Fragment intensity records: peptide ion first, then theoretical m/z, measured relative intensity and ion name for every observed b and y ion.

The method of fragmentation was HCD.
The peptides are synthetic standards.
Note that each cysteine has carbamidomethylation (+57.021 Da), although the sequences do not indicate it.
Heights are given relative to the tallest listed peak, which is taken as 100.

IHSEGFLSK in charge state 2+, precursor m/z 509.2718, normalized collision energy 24
"452.730","100" "y8^2"
"767.393","100" "y7"
"251.150","59" "b2"
"147.113","7" "y1"
"234.145","7" "y2"
"680.361","7" "y6"
"784.399","4" "b7"

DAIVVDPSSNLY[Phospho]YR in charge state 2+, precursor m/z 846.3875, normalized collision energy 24
"1079.456","100" "y8"
"1194.483","78" "y9"
"399.224","77" "b4"
"300.155","72" "b3"
"1293.551","55" "y10"
"696.813","28" "y11^2"
"498.292","24" "b5"
"1392.620","14" "y11"
"540.232","11" "y8^2"
"982.403","10" "y7"
"613.319","9" "b6"
"187.071","8" "b2"
"597.745","8" "y9^2"
"753.355","8" "y12^2"
"581.212","5" "y3"
"647.279","5" "y10^2"
"694.296","4" "y4"
"175.119","2" "y1"
"797.404","2" "b8"
"895.371","2" "y6"

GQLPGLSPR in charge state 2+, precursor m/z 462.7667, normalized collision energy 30
"626.362","100" "y6"
"186.087","65" "b2"
"313.685","37" "y6^2"
"529.309","12" "y5"
"299.171","8" "b3"
"370.227","5" "y7^2"
"359.204","4" "y3"
"472.288","3" "y4"
"175.119","2" "y1"
"272.172","2" "y2"

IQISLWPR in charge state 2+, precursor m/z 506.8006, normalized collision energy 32
"771.451","100" "y6"
"658.367","53" "y5"
"242.150","49" "b2"
"272.172","14" "y2"
"458.251","13" "y3"
"899.510","12" "y7"
"571.335","9" "y4"
"175.119","7" "y1"
"355.234","3" "b3"

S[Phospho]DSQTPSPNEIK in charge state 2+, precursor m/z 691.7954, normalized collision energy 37
"784.420","100" "y7"
"600.335","77" "y5"
"147.113","35" "y1"
"885.468","33" "y8"
"687.367","25" "y6"
"260.197","22" "y2"
"283.033","7" "b2"
"389.239","7" "y3"
"503.282","7" "y4"
"392.714","5" "y7^2"
"370.065","4" "b3"
"1100.558","3" "y10"

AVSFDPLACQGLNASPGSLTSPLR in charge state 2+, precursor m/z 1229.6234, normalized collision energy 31
"927.526","100" "y9"
"1014.558","40" "y10"
"1199.638","36" "y12"
"1369.743","33" "y14"
"1657.833","27" "y16"
"1085.595","26" "y11"
"385.256","24" "y3"
"970.007","21" "y19^2"
"1728.870","19" "y17"
"472.288","18" "y4"
"573.336","17" "y5"
"801.414","17" "b8"
"1497.802","16" "y15"
"520.240","13" "b5"
"1312.722","13" "y13"
"258.145","12" "b3"
"171.113","10" "b2"
"175.119","10" "y1"
"730.377","10" "b7"
"1939.007","9" "y19"
"686.420","6" "y6"
"773.452","5" "y7"
"830.473","5" "y8"
"1089.503","5" "b10"
"829.420","3" "y16^2"
"1841.954","2" "y18"

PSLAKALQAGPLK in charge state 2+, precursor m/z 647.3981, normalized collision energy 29
"797.488","100" "y8"
"726.451","56" "y7"
"937.547","52" "b10"
"414.271","50" "y4"
"1147.683","44" "b12"
"147.113","41" "y1"
"497.308","41" "b5"
"485.308","40" "y5"
"357.250","35" "y3"
"369.213","33" "b4"
"298.176","31" "b3"
"613.367","23" "y6"
"681.429","23" "b7"
"880.525","22" "b9"
"568.345","21" "b6"
"809.488","21" "b8"
"185.092","12" "b2"
"574.345","9" "b12^2"

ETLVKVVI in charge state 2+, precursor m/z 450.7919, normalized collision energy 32
"132.102","100" "y1"
"458.334","42" "y4"
"557.402","34" "y5"
"231.170","23" "y2"
"231.098","18" "b2"
"670.413","18" "b6"
"443.250","9" "b4"
"769.482","9" "b7"
"344.182","8" "b3"